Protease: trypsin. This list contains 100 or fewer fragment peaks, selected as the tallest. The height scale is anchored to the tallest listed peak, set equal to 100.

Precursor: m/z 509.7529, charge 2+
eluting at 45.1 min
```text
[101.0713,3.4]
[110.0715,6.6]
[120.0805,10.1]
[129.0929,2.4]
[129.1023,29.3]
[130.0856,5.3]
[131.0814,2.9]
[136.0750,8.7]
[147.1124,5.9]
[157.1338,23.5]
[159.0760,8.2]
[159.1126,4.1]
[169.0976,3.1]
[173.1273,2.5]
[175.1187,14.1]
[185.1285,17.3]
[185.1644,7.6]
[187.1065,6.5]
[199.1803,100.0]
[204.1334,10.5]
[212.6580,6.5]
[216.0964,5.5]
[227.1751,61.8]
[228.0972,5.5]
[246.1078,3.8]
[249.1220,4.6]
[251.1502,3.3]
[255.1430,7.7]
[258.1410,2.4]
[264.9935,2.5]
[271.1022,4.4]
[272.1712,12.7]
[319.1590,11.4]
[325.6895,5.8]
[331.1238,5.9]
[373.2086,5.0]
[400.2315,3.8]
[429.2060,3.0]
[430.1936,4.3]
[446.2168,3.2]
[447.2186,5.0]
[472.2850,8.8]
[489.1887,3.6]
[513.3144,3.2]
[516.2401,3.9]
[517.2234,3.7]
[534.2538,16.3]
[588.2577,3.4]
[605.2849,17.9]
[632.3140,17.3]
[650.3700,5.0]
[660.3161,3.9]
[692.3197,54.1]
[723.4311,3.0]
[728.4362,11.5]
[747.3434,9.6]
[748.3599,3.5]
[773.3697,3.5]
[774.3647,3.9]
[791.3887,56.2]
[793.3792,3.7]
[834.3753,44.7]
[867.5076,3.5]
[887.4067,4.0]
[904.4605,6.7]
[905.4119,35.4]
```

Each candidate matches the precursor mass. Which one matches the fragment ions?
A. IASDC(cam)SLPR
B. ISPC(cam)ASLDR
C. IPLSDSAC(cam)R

A, that is, IASDC(cam)SLPR.

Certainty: confident, 99%
Annotated peaks: a2 at 157.13 | y1 at 175.12 | b2 at 185.13 | y2-NH3 at 255.14 | y2 at 272.17 | y4 at 472.29 | y5 at 632.31 | y7 at 834.38 | y8-H2O at 887.41 | y8 at 905.41